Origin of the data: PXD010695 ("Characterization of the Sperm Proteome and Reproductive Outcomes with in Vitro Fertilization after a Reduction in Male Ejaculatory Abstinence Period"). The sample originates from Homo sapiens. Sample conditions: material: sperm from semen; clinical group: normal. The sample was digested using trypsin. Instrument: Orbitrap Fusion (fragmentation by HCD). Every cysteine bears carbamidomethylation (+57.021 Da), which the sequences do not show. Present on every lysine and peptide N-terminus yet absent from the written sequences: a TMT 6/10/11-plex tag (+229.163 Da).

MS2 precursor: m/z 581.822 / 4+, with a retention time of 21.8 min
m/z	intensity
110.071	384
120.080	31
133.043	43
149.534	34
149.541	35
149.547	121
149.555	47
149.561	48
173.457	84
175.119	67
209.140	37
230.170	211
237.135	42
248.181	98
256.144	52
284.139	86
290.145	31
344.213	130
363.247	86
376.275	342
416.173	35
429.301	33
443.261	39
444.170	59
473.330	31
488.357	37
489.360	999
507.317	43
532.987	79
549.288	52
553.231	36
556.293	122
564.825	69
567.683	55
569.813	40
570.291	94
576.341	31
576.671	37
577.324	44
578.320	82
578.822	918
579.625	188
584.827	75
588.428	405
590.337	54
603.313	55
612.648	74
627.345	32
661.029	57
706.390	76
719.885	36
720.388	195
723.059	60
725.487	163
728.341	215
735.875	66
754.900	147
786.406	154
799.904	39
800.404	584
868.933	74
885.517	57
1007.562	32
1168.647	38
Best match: NPDGDAKPWCHVLK
Match confidence: 90%
Modifications: only the fixed ones
Theoretical neutral mass: 2323.2716 Da
Explained intensity: 76%
Backbone bonds with an ion: 10 of 13
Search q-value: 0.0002
Taxon: Homo sapiens
Precursor neutral mass: 2323.259 Da
Fragment annotation:
  110.07 imm. H
  133.04 imm. C(cam)
  209.14 HV-CO internal
  230.17 intact tag
  237.14 HV internal
  256.14 PW-CO internal
  284.14 PW internal
  344.21 b1
  363.25 y4 2+
  376.28 y1
  429.30 AK internal
  443.26 y5 2+
  444.17 PWC internal
  489.36 y2
  532.99 y9 3+
  556.29 b3
  569.81 b7-H2O 2+
  577.32 parent-H2O 4+
  578.82 b7 2+
  579.63 b11 3+
  584.83 y7 2+
  588.43 y3
  590.34 y11 3+
  612.65 b12 3+
  627.35 b8 2+
  661.03 y13 3+
  720.39 b9 2+
  725.49 y4
  728.34 b5
  800.40 b10 2+
  868.93 b11 2+
  885.52 y5
  1168.65 y7